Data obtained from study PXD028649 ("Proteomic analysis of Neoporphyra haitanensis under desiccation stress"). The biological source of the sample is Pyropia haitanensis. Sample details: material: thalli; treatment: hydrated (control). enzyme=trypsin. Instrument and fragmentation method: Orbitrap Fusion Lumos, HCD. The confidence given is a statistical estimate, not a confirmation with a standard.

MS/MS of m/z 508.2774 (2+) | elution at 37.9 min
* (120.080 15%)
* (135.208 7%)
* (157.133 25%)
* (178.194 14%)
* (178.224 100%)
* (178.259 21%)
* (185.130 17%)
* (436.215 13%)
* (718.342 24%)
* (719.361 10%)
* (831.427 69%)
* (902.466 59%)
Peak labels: 718.342 [y6]; 831.427 [y7 +L]; 902.466 [y8 +A]; 185.130 [b2 +LA]; 157.133 [a2]
Peptide: LALSELYGK and a sodium ion in place of a proton (+21.982 Da), position not fixed by the fragments
Match confidence: 0.40
Other contenders: something else, probability 0.60
Observed mass: 1014.540 Da